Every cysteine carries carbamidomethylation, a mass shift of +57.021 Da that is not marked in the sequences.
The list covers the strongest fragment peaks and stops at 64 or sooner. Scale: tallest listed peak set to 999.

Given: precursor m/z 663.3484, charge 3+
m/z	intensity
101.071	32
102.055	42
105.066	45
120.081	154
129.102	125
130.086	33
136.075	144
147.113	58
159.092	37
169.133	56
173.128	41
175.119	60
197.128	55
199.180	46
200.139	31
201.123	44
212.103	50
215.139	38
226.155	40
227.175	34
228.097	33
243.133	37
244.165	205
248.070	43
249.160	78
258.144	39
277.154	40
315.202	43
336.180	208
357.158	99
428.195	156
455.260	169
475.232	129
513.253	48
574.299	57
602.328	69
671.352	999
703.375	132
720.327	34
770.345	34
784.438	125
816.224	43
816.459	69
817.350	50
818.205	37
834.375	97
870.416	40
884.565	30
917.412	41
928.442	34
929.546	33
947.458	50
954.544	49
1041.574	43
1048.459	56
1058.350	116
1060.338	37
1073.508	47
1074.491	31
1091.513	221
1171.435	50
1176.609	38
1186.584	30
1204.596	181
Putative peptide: KWFEENLSGLIPVCAPK
ID confidence: 99%
Calculated monoisotopic mass: 1987.0237 Da | Precursor mass error: -0.2 ppm | Bonds covered: 12 of 16 | Precursor neutral mass: 1987.023 Da
Peak assignments:
101.071	32	?
102.055	42	E immonium
105.066	45	?
120.081	154	F immonium
129.102	125	y1-H2O
130.086	33	y1-NH3
136.075	144	?
147.113	58	y1
159.092	37	W immonium
169.133	56	internal PV-CO
173.128	41	internal LS-CO
175.119	60	?
197.128	55	internal PV
199.180	46	internal LI-CO
200.139	31	?
201.123	44	internal LS
212.103	50	?
215.139	38	?
226.155	40	y2-H2O
227.175	34	internal LI
228.097	33	?
243.133	37	?
244.165	205	y2
248.070	43	?
249.160	78	?
258.144	39	internal LSG
277.154	40	?
315.202	43	y3
336.180	208	y6²⁺
357.158	99	internal PVC
428.195	156	internal PVCA
455.260	169	?
475.232	129	y4
513.253	48	?
574.299	57	y5
602.328	69	?
671.352	999	y6
703.375	132	?
720.327	34	b5
770.345	34	?
784.438	125	y7
816.224	43	?
816.459	69	?
817.350	50	b6-NH3
818.205	37	?
834.375	97	b6
870.416	40	?
884.565	30	?
917.412	41	?
928.442	34	?
929.546	33	?
947.458	50	b7
954.544	49	y9
1041.574	43	y10
1048.459	56	?
1058.350	116	?
1060.338	37	?
1073.508	47	b9-H2O
1074.491	31	b9-NH3
1091.513	221	b9
1171.435	50	?
1176.609	38	a10
1186.584	30	b10-H2O
1204.596	181	b10

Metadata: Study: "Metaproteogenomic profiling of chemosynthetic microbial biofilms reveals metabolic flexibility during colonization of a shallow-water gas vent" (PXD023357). Recorded for this sample: organism: microbial mat metagenome (Epsilon- and Gammaproteobacteria); material: filamentous microbial biofilm; setting: shallow-water marine gas vent, about 3 m depth; extract: total protein, Laemmli buffer and urea, in-gel trypsin digest; method: label-free nanoLC-MS/MS, C18, Q Exactive HF, data-dependent acquisition. Digestion: trypsin.